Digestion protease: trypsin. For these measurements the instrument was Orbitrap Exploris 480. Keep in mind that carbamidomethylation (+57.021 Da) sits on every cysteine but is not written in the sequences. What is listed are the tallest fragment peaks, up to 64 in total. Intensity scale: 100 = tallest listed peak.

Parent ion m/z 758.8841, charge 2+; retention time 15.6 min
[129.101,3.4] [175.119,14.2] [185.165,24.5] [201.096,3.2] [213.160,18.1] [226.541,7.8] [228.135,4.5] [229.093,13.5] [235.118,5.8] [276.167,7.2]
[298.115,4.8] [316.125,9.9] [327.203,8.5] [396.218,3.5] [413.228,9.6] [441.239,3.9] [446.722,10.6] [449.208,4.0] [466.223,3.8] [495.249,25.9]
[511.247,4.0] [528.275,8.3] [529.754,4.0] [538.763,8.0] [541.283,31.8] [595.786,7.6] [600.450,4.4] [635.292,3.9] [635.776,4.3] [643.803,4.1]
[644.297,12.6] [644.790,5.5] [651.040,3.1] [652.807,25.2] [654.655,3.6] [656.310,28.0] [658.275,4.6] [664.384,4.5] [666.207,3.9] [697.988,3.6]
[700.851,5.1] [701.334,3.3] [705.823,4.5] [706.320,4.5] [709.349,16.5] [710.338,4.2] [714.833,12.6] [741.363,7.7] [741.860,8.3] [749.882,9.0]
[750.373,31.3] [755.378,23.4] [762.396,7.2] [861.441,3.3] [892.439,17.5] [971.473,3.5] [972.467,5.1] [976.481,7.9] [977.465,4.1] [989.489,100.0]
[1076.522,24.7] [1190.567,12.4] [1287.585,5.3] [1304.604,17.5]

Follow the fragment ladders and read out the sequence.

A precursor at m/z 758.8841 with charge 2+ means a neutral mass of 1515.754 Da.

Starting from water plus a proton (19.018), the y series reads from the C-terminus:
y1 175.119: +156.101 = R
y2 276.167: +101.048 = T
y3 413.228: +137.061 = H
y4 541.283: +128.055 = Q
y5 656.310: +115.027 = D
y6 755.378: +99.068 = V
y7 892.439: +137.061 = H
y8 989.489: +97.050 = P
y9 1076.522: +87.033 = S
y10 1190.567: +114.045 = N
y11 1304.604: +114.037 = N
Taking the last y ion from MH+ leaves 212.16 = possibly L/I + V

b ladder, read from the N-terminal end, beginning with a proton (1.007):
b2 213.160: +212.153 = possibly L/I + V
b3 327.203: +114.043 = N
b5 528.275: +201.072 = possibly N + S
b? 976.481: +448.206 = a gap, not read here

These steps get as far as [212.153 Da]NNSPHVDQHTR, leaving the gaps open.

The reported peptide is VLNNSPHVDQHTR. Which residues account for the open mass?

VL accounts for the 212.153 gap (calc. 212.152).
Peptide mass: 1515.754 Da (calculated).

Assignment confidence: secure, 99%
Fragment matches: {"175.119": "y1", "185.165": "a2", "201.096": "NN-CO internal", "213.160": "b2", "228.135": "LN internal", "229.093": "NN internal", "235.118": "PH internal", "276.167": "y2", "298.115": "NNS-H2O internal", "316.125": "NNS internal", "327.203": "b3", "413.228": "y3", "446.722": "y7++", "495.249": "y8++", "511.247": "b5-NH3", "528.275": "b5", "529.754": "y9-H2O++", "538.763": "y9++", "541.283": "y4", "595.786": "y10++", "643.803": "y11-H2O++", "644.297": "y11-NH3++", "652.807": "y11++", "656.310": "y5", "709.349": "y12++", "749.882": "prec-H2O++", "750.373": "prec-NH3++", "755.378": "y6", "892.439": "y7", "971.473": "y8-H2O", "972.467": "y8-NH3", "976.481": "b9", "989.489": "y8", "1076.522": "y9", "1190.567": "y10", "1287.585": "y11-NH3", "1304.604": "y11"}